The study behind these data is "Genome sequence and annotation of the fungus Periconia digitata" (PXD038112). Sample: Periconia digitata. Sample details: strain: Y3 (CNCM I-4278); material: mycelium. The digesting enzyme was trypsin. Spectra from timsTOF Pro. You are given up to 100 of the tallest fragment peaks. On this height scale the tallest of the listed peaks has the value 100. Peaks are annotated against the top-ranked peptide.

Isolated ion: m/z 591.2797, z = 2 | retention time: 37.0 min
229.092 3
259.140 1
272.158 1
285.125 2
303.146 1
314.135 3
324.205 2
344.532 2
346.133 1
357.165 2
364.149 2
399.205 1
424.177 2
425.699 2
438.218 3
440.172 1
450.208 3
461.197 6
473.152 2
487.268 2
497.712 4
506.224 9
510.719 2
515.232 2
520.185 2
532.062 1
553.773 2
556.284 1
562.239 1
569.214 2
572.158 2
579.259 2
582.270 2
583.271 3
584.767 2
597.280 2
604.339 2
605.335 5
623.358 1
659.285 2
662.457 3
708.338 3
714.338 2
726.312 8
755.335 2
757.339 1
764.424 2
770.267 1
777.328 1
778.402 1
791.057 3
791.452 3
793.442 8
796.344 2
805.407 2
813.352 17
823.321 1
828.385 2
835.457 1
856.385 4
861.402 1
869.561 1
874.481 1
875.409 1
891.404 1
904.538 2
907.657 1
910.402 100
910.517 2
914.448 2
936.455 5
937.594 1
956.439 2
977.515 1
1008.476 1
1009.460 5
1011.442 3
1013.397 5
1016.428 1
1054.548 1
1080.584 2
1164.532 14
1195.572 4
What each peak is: 303.146 is y2 +FH, 450.208 is y3 +F, 597.280 is y4 +F, 726.312 is y5 +E, 813.352 is y6 +S, 910.402 is y7 +P, 1011.442 is y8 +T, 506.224 is y8^2, 272.158 is b3 +GLT, 553.773 is y9-H2O^2, 714.338 is b7-H2O, 861.402 is b8-H2O, 1008.476 is b9-H2O, 582.270 is parent-H2O^2, 364.149 is int SEF, 461.197 is int PSEF, 755.335 is int PSEFFF
Candidates: {"GLTPSEFFFH": "secure"}
Formula: C58H76N12O15
Calculated monoisotopic mass: 1180.5553 Da
Bond coverage: 7 of 9
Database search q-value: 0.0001